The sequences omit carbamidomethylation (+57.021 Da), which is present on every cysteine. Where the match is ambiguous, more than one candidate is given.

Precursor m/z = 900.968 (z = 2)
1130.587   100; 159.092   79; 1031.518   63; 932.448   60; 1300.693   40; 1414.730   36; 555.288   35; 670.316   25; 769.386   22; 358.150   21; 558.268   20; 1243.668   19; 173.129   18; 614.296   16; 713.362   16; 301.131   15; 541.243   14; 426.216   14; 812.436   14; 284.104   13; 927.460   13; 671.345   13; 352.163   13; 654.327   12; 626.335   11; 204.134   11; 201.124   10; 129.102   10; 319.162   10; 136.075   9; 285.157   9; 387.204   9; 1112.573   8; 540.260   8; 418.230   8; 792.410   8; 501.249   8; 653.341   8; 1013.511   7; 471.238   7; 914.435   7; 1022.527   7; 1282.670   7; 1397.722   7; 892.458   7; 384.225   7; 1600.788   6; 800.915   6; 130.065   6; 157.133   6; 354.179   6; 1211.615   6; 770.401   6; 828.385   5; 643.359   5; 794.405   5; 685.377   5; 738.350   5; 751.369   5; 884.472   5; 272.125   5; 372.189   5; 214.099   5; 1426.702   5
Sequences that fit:
- SLWNGIVVYVDHVDGK 99%
Chemical formula: C83H125N21O24 | Theoretical neutral mass: 1799.9206 Da | Matched intensity: 78% | Bond coverage: 13 of 15 | Source protein: Electron transfer flavoprotein FAD-binding domain protein (etfA, B0MCR0) | Protein's organism: Anaerostipes caccae | Order not fixed by the main ion series: S1-L2, G15-K16
Fragment matches:
204.134	y2+ +GK
319.162	y3+ +D
418.230	y4+ +V
555.288	y5+ +H
670.316	y6+ +D
769.386	y7+ +V
932.448	y8+ +Y
1031.518	y9+ +V
1130.587	y10+ +V
1243.668	y11+ +I
1300.693	y12+ +G
1414.730	y13+ +N
800.915	y14++ +W
201.124	b2+ +SL
387.204	b3+ +W
501.249	b4+ +N
558.268	b5+ +G
129.102	y1-H2O+
751.369	y7-H2O+
914.435	y8-H2O+
1013.511	y9-H2O+
1112.573	y10-H2O+
1282.670	y12-H2O+
540.260	b5-H2O+
541.243	b5-NH3+
653.341	b6-H2O+
654.327	b6-NH3+
173.129	a2+
892.458	parent-NH3++
272.125	int(VDG)
285.157	int(NGI)
301.131	int(WN)
352.163	int(VDH)
358.150	int(WNG)
384.225	int(NGIV)
471.238	int(LWNG)
136.075	immonium Y
159.092	immonium W

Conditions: The study covers Anaerostipes caccae and Pseudoramibacter alactolyticus. Mid-exponential cell pellets lysed by bead beating in deoxycholate/B-PER, TCA precipitation, reduction/alkylation, trypsin digestion, C18 tip cleanup; label-free nanoLC-MS/MS on Q Exactive, C18, positive mode, Top10 DDA. Conditions of this sample: material: cells; time: mid-exponential phase. Cleaved with trypsin. MS2 spectra: HCD, acquired on Q Exactive.